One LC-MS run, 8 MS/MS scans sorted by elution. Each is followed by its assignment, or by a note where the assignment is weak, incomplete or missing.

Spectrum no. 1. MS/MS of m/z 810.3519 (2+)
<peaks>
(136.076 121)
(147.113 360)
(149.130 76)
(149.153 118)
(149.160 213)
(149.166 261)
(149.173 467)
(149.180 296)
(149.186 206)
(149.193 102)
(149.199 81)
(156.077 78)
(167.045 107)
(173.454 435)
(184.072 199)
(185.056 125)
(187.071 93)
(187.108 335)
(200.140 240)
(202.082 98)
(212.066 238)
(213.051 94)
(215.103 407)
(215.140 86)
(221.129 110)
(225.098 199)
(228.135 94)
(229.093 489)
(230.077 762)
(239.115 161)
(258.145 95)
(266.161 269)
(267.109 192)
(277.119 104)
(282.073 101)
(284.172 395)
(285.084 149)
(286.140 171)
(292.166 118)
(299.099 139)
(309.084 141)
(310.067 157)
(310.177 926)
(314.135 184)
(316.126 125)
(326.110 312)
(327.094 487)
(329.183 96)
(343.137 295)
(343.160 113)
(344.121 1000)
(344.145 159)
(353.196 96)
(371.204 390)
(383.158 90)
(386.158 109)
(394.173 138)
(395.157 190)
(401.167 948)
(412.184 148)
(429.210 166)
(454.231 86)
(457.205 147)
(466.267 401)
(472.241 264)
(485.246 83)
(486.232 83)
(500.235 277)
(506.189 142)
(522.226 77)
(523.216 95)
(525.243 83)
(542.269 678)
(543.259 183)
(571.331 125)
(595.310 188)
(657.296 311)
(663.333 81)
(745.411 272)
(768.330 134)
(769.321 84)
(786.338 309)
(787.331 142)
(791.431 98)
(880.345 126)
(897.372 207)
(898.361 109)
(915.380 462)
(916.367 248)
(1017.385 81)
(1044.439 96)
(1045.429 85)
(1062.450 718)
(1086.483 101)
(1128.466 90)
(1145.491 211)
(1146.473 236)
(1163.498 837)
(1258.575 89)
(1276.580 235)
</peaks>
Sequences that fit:
1) N[Deamidated]NNITFEEDGNSHK - 45%
2) NN[Deamidated]NITFEEDGNSHK - 30%
3) NNN[Deamidated]ITFEEDGNSHK - 25%
Localization is not certain.
From protein: Translation initiation factor IF-2 (infB, Q8R5Z1) | Position in protein: 109-122 | Protein's organism: Fusobacterium nucleatum
Ion assignments for the leading candidate: [(147.113, "y1 +K"), (284.172, "y2 +H"), (371.204, "y3 +S"), (485.246, "y4 +N"), (542.269, "y5 +G"), (657.296, "y6 +D"), (786.338, "y7 +E"), (915.380, "y8 +E"), (1062.450, "y9 +F"), (1163.498, "y10 +T"), (1276.580, "y11 +I"), (230.077, "b2 +N[Deamidated]N"), (344.121, "b3 +N"), (457.205, "b4 +I"), (266.161, "y2-H2O"), (353.196, "y3-H2O"), (525.243, "y5-NH3"), (768.330, "y7-H2O"), (897.372, "y8-H2O"), (898.361, "y8-NH3"), (1044.439, "y9-H2O"), (1045.429, "y9-NH3"), (523.216, "y9-NH3^2"), (1145.491, "y10-H2O"), (1146.473, "y10-NH3"), (1258.575, "y11-H2O"), (212.066, "b2-H2O"), (213.051, "b2-NH3"), (326.110, "b3-H2O"), (327.094, "b3-NH3"), (202.082, "a2"), (316.126, "a3"), (429.210, "a4"), (200.140, "int(NI-CO)"), (215.140, "int(IT)"), (225.098, "int(SH)"), (228.135, "int(NI)"), (229.093, "int(NN)"), (277.119, "int(FE)"), (329.183, "int(NIT)")]

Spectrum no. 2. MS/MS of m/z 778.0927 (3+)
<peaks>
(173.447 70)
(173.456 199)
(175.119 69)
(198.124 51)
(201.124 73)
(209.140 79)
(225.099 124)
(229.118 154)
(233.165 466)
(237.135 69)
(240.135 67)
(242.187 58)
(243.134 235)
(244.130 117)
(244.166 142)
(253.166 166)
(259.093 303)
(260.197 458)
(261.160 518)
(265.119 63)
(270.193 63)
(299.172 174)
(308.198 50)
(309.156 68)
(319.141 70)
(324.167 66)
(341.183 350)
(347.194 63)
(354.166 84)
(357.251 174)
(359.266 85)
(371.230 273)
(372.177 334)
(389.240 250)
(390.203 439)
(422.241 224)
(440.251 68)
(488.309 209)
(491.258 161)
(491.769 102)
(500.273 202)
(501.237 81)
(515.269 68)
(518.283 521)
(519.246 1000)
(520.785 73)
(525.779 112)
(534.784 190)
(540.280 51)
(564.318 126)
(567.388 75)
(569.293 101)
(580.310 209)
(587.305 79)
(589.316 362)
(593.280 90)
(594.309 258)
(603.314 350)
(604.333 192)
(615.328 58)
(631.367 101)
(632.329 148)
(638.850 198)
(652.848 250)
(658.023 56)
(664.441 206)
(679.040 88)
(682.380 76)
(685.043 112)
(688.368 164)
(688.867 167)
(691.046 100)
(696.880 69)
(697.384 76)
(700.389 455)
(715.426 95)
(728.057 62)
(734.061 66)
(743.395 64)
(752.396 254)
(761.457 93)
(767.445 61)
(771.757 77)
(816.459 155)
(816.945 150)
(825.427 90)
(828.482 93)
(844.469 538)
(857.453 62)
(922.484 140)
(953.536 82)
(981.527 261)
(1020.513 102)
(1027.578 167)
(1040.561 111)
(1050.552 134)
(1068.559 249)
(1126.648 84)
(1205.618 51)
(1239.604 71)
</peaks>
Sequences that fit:
1) LRVFAGAEHSHVAQKPN[Deamidated]KVEL picked at isotope +1 - 90%
Elemental formula: C104H167N31O30 | Theoretical neutral mass: 2330.2495 Da | From protein: Large ribosomal subunit protein uL13 (rplM, D5R9X0) | Position in protein: 124-144 | Protein's organism: Fusobacterium nucleatum
Ion assignments: [(488.309, "y4"), (700.389, "y6 +PN[Deamidated]"), (828.482, "y7 +K"), (1027.578, "y9 +AQ"), (1126.648, "y10 +V"), (270.193, "b2 +LR"), (715.426, "b7"), (844.469, "b8 +E"), (981.527, "b9 +H"), (1068.559, "b10 +S"), (534.784, "b10^2"), (1205.618, "b11 +H"), (603.314, "b11^2"), (652.848, "b12^2 +V"), (688.368, "b13^2 +A"), (752.396, "b14^2 +Q"), (922.484, "b17^2 +KPN[Deamidated]"), (243.134, "y2-H2O"), (682.380, "y6-H2O"), (253.166, "b2-NH3"), (1050.552, "b10-H2O"), (525.779, "b10-H2O^2"), (594.309, "b11-H2O^2"), (743.395, "b14-H2O^2"), (953.536, "a9"), (1040.561, "a10"), (771.757, "precursor-H2O^3"), (299.172, "int(VAQ)"), (324.167, "int(SHV)"), (341.183, "int(KPN[Deamidated])"), (440.251, "int(PN[Deamidated]KV)"), (569.293, "int(PN[Deamidated]KVE)"), (688.867, "b13^2 M+1")]

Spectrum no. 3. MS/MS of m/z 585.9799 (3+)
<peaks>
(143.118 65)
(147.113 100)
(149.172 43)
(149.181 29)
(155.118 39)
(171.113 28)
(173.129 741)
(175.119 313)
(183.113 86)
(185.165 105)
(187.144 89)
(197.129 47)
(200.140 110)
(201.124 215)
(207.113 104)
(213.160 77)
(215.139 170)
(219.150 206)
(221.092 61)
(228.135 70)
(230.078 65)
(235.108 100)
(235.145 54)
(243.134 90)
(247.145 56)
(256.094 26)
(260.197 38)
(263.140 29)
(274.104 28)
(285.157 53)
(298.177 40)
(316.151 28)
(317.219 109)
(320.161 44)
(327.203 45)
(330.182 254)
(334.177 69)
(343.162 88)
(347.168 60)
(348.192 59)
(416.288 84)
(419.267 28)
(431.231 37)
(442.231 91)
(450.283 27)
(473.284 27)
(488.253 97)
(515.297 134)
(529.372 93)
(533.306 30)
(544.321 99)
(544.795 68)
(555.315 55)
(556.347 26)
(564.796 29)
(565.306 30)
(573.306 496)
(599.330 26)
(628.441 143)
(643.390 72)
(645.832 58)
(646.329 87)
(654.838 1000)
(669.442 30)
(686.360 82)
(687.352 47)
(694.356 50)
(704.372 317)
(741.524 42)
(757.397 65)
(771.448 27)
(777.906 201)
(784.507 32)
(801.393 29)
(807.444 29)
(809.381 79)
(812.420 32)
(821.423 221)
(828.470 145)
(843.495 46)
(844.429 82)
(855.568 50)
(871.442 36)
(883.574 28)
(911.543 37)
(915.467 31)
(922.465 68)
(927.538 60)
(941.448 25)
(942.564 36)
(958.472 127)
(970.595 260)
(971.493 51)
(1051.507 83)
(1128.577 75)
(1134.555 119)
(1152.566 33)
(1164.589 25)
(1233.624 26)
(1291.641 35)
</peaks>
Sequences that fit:
1) LSFVYGLNSASLRGDR picked at isotope +1 - 99%
Elemental formula: C77H123N23O24 | Theoretical neutral mass: 1753.9111 Da | From protein: Phospholipase, patatin family (HMPREF0397_1968, D5RFI3) | Position in protein: 625-640 | Protein's organism: Fusobacterium nucleatum
Ion assignments: [(175.119, "y1 +R"), (347.168, "y3 +GD"), (431.231, "y8^2"), (488.253, "y9^2 +N"), (544.795, "y10^2 +L"), (573.306, "y11^2 +G"), (654.838, "y12^2 +Y"), (704.372, "y13^2 +V"), (777.906, "y14^2 +F"), (821.423, "y15^2 +S"), (201.124, "b2 +LS"), (348.192, "b3 +F"), (243.134, "y4-H2O^2"), (599.330, "y5-NH3"), (686.360, "y6-NH3"), (757.397, "y7-NH3"), (844.429, "y8-NH3"), (958.472, "y9-NH3"), (1128.577, "y11-NH3"), (564.796, "y11-NH3^2"), (1291.641, "y12-NH3"), (645.832, "y12-H2O^2"), (646.329, "y12-NH3^2"), (812.420, "y15-H2O^2"), (183.113, "b2-H2O"), (330.182, "b3-H2O"), (173.129, "a2"), (143.118, "int(GL-CO)"), (171.113, "int(GL)"), (200.140, "int(LN-CO)"), (207.113, "int(SF-CO)"), (219.150, "int(FV-CO)"), (221.092, "int(YG)"), (228.135, "int(LN)"), (235.108, "int(SF)"), (235.145, "int(VY-CO)"), (247.145, "int(FV)"), (263.140, "int(VY)"), (285.157, "int(GLN)"), (320.161, "int(VYG)"), (334.177, "int(SFV)")]

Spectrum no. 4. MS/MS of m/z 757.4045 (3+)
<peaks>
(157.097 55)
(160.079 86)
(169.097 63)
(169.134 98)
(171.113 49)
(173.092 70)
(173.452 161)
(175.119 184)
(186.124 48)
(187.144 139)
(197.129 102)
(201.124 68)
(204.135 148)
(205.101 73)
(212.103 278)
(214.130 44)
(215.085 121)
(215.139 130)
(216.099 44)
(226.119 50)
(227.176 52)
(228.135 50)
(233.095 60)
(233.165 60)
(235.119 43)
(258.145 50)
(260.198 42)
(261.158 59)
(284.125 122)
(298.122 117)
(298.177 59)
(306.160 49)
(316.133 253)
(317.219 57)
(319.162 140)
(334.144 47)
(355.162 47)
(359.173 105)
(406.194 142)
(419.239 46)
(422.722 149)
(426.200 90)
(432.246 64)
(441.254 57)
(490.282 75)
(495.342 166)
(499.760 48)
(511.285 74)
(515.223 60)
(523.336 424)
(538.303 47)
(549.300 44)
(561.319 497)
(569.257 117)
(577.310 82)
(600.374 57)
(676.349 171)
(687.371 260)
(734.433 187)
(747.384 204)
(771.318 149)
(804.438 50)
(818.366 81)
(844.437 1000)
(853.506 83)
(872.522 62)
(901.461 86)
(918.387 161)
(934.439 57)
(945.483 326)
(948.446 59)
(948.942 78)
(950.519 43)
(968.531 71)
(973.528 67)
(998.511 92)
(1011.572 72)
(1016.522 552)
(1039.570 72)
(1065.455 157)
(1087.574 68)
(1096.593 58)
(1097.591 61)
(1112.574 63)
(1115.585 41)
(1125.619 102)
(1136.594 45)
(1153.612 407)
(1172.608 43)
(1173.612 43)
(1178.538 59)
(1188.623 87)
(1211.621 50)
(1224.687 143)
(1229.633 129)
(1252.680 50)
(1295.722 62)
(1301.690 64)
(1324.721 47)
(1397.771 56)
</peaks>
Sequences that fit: no peptide assigned

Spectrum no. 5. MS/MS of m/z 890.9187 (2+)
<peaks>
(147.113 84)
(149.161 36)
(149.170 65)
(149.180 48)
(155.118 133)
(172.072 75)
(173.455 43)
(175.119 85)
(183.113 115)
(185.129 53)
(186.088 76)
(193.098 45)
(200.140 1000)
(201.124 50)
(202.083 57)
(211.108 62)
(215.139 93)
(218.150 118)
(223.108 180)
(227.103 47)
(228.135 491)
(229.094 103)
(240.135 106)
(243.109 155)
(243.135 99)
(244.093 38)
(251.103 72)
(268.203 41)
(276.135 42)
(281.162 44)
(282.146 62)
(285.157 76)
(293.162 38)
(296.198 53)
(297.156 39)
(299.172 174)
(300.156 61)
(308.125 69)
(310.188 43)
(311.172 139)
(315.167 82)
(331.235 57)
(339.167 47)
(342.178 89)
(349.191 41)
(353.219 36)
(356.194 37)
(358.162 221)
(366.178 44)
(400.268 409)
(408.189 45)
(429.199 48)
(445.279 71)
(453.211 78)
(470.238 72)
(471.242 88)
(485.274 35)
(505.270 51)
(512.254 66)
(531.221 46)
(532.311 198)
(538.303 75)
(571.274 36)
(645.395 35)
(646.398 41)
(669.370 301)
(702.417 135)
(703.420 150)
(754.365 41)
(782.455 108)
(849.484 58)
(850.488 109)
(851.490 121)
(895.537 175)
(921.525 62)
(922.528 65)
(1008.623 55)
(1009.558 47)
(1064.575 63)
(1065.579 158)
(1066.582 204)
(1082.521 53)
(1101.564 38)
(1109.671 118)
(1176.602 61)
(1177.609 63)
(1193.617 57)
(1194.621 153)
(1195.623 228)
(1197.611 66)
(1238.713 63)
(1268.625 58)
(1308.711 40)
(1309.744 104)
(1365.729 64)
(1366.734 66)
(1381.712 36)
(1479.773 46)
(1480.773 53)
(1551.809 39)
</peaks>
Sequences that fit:
1) SYGYNLDVENIYAMK picked at isotope +1 - 70%
Ion assignments: [(147.113, "y1 +K"), (349.191, "y3 +AM"), (512.254, "y4 +Y"), (1082.521, "y9"), (251.103, "b2 +SY"), (308.125, "b3 +G"), (223.108, "a2")]

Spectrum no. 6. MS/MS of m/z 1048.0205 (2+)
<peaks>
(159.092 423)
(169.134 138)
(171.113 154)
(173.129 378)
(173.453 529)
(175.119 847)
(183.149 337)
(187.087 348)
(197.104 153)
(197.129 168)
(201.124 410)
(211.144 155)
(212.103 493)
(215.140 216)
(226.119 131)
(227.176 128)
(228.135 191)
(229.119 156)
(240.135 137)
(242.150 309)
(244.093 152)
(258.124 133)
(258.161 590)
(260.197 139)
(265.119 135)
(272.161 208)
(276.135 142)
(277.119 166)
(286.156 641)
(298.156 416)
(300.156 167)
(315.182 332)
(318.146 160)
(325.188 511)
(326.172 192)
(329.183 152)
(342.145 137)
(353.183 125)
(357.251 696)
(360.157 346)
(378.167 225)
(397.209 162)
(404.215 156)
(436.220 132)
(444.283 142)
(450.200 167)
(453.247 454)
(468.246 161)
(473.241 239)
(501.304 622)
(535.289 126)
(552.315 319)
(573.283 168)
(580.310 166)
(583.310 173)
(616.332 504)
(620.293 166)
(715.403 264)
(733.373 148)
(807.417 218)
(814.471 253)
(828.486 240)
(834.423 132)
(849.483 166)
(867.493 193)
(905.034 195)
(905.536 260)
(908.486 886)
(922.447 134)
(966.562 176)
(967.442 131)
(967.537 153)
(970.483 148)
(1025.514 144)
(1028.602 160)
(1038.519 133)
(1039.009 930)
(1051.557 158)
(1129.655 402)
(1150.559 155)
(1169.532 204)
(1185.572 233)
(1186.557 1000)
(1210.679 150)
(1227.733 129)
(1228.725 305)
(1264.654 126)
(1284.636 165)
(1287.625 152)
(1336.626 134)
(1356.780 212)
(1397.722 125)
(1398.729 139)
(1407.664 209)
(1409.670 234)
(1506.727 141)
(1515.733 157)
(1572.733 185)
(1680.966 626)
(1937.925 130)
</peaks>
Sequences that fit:
1) RGYPGYLYTDLSQIYER picked at isotope +1 - 85%
Elemental formula: C96H140N24O29 | Theoretical neutral mass: 2093.0218 Da | From protein: V-type ATP synthase beta chain (atpB, Q8RI79) | Position in protein: 271-287 | Protein's organism: Fusobacterium nucleatum
Ion assignments: [(175.119, "y1 +R"), (580.310, "y4 +IYE"), (908.486, "y7 +LSQ"), (1287.625, "y10 +YTD"), (1937.925, "y16"), (807.417, "b7"), (970.483, "b8 +Y"), (1186.557, "b10 +TD"), (450.200, "y3-NH3"), (197.104, "b2-NH3"), (1169.532, "b10-NH3"), (1038.519, "precursor-H2O^2"), (1039.009, "precursor-NH3^2"), (318.146, "int(GYP)"), (329.183, "int(LSQ)")]

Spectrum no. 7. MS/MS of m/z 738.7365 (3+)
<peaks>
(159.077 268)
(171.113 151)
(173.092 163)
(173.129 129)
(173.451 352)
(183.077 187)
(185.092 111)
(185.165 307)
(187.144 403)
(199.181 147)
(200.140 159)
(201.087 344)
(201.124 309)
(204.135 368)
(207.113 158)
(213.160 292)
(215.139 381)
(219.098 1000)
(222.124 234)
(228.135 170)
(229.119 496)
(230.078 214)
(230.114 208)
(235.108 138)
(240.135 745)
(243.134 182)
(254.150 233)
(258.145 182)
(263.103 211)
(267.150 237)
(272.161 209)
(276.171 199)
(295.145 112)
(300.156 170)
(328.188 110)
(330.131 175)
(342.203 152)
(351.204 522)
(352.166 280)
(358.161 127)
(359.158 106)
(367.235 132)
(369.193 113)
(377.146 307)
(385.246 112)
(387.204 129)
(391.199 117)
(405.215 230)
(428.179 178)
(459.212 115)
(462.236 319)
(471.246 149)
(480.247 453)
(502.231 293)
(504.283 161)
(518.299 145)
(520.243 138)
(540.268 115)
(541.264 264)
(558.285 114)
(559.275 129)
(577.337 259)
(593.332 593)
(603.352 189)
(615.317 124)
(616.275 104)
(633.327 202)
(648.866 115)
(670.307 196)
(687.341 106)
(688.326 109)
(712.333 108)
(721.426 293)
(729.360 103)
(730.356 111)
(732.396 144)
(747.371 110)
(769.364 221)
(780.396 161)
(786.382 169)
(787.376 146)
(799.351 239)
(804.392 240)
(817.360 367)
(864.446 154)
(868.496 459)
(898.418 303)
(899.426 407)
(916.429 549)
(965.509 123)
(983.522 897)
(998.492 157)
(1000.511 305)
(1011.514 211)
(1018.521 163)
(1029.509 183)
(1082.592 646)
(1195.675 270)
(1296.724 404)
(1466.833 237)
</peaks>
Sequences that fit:
1) EKFDNIGITLVDFKIEFGK picked at isotope +1 - 99%
Elemental formula: C104H161N23O30 | Theoretical neutral mass: 2212.1780 Da | From protein: Phosphoribosylaminoimidazole-succinocarboxamide synthase (purC, Q8REV1) | Position in protein: 164-182 | Protein's organism: Fusobacterium nucleatum
Ion assignments: [(204.135, "y2 +GK"), (351.204, "y3 +F"), (480.247, "y4 +E"), (593.332, "y5 +I"), (721.426, "y6 +K"), (868.496, "y7 +F"), (983.522, "y8 +D"), (1082.592, "y9 +V"), (1195.675, "y10 +L"), (1296.724, "y11 +T"), (648.866, "y11^2"), (1466.833, "y13 +GI"), (258.145, "b2 +EK"), (405.215, "b3 +F"), (520.243, "b4 +D"), (747.371, "b6 +NI"), (804.392, "b7 +G"), (1018.521, "b9 +IT"), (462.236, "y4-H2O"), (965.509, "y8-H2O"), (240.135, "b2-H2O"), (387.204, "b3-H2O"), (502.231, "b4-H2O"), (616.275, "b5-H2O"), (729.360, "b6-H2O"), (786.382, "b7-H2O"), (1000.511, "b9-H2O"), (732.396, "precursor-H2O^3"), (254.150, "int(GIT-H2O)"), (272.161, "int(GIT)"), (328.188, "int(LVD)"), (377.146, "int(FDN)"), (385.246, "int(IGIT)"), (391.199, "int(KFD)"), (504.283, "int(DFKI)"), (518.299, "int(FKIE)")]

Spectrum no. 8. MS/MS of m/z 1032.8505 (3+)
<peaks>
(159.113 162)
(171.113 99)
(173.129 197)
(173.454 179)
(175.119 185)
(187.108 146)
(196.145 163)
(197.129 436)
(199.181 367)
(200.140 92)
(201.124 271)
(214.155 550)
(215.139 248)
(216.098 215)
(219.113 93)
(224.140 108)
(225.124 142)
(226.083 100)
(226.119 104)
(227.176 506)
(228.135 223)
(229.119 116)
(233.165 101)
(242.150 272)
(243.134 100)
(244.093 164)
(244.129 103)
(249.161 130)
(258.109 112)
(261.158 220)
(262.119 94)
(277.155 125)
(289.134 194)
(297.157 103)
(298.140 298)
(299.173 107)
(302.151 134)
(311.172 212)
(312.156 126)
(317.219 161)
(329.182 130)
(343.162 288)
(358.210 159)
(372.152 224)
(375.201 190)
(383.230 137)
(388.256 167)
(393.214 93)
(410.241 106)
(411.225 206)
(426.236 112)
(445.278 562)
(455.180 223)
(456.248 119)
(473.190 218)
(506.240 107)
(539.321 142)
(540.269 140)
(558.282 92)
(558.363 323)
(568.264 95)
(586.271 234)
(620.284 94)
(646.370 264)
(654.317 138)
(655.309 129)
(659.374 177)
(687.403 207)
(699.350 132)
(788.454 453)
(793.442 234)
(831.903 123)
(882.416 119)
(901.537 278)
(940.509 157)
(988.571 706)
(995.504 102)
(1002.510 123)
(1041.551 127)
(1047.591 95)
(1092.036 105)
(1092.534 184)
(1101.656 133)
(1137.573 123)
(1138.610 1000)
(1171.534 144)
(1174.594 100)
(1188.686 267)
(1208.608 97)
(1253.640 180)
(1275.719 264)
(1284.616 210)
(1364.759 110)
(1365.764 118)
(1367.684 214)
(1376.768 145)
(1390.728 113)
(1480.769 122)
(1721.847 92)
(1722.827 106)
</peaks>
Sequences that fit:
1) QISVNEQIFNSISLSITREEWNMNNK picked at isotope +2 - 85%
Elemental formula: C133H212N38O45S | Theoretical neutral mass: 3093.5189 Da | From protein: Pseudaminic acid synthase (pseI, D5RFF8) | Position in protein: 145-170 | Protein's organism: Fusobacterium nucleatum
Ion assignments: [(261.158, "y2 +NK"), (375.201, "y3 +N"), (506.240, "y4 +M"), (620.284, "y5 +N"), (1721.847, "y14"), (1092.036, "y18^2"), (242.150, "b2 +QI"), (329.182, "b3 +S"), (244.129, "y2-NH3"), (224.140, "b2-H2O"), (225.124, "b2-NH3"), (311.172, "b3-H2O"), (312.156, "b3-NH3"), (410.241, "b4-H2O"), (411.225, "b4-NH3"), (654.317, "b6-NH3"), (1041.551, "b9-H2O"), (214.155, "a2"), (1092.534, "y18^2 M+1")]

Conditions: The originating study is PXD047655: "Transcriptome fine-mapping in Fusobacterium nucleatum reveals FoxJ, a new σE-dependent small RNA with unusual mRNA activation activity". This sample is of Fusobacterium nucleatum subsp. nucleatum ATCC 23726 origin. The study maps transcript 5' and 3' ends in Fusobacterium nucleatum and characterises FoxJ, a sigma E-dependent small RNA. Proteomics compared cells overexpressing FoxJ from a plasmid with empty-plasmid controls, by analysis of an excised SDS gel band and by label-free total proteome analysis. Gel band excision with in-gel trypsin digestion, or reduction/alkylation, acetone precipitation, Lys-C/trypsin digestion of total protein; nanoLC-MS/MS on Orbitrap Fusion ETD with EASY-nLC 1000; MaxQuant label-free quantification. Sample details: strain: ATCC 23726; material: cells; genome: NZ_CP028109.1. Protein cleavage by trypsin. Recorded with HCD fragmentation (instrument: Orbitrap Fusion).